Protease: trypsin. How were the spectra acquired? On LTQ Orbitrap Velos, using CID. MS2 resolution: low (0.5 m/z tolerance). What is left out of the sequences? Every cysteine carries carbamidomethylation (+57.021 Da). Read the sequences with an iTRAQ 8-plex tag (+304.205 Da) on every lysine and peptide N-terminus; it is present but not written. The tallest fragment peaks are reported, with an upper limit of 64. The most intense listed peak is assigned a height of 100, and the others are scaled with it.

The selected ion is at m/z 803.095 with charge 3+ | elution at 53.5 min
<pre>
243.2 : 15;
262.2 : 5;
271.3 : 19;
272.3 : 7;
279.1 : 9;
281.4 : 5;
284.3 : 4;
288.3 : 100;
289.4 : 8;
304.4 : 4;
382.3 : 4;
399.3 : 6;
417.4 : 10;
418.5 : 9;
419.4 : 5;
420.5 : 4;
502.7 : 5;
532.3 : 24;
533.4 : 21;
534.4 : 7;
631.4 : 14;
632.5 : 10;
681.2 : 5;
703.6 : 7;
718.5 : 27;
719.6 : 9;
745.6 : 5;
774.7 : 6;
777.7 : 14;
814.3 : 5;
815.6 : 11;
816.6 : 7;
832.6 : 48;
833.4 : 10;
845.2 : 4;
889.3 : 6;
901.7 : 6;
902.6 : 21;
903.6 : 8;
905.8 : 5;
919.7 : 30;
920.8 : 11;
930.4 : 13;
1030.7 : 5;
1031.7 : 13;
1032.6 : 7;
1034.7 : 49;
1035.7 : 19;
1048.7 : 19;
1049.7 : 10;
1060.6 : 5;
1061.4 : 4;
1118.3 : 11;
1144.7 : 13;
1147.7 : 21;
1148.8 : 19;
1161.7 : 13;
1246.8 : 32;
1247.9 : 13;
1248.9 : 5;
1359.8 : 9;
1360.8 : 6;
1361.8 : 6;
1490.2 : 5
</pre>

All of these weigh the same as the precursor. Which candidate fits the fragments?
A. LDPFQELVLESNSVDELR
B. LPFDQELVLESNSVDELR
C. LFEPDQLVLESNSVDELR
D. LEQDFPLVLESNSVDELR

Option A.

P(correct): 99%
Labelled peaks: 271.3: y2-NH3, 288.3: y2, 399.3: y3-H2O, 417.4: y3, 532.3: y4, 631.4: y5, 718.5: y6, 719.6: y6+i, 777.7: b4, 815.6: y7-NH3, 816.6: y7-NH3+i, 832.6: y7, 833.4: y7+i, 889.3: b13(2+), 901.7: y8-H2O, 902.6: y8-NH3, 903.6: y8-NH3+i, 905.8: b5, 919.7: y8, 920.8: y8+i, 1030.7: y9-H2O, 1034.7: b6, 1035.7: b6+i, 1048.7: y9, 1049.7: y9+i, 1060.6: b16(2+), 1144.7: y10-NH3, 1147.7: b7, 1148.8: b7+i, 1161.7: y10, 1246.8: b8, 1247.9: b8+i, 1359.8: b9, 1360.8: b9+i